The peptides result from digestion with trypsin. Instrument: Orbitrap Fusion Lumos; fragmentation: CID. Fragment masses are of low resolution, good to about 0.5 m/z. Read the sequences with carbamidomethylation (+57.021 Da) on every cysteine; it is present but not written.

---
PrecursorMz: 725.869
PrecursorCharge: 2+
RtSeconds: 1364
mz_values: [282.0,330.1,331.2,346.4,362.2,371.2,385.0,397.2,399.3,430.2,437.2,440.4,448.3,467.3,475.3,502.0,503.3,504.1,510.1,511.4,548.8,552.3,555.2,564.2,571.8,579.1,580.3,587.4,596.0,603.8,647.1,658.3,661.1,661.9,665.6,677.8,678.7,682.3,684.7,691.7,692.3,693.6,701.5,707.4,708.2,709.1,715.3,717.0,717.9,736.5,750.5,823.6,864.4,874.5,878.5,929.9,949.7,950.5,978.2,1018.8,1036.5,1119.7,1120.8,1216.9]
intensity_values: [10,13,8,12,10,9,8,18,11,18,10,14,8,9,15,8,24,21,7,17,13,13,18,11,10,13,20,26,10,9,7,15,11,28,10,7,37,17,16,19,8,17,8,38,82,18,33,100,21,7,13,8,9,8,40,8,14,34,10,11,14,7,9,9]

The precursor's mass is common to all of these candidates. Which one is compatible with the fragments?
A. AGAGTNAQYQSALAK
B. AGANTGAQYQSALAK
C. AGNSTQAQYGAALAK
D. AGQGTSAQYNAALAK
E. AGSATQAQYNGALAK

Pick D, AGQGTSAQYNAALAK. b and y ions with a match: 3 for A, 4 for B, 6 for C, 13 for D and 8 for E.

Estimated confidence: very high
What each peak is:
  717.0 p-H2O++
  878.5 y8
  661.9 y13++
  587.4 y6
  397.2 b5-H2O
  555.2 b7-H2O
  475.3 y9++
  1036.5 y10
  949.7 y9
  750.5 y7
  864.4 b9
  502.0 b6
  701.5 b8
  510.1 y10-H2O++
  1119.7 y11-H2O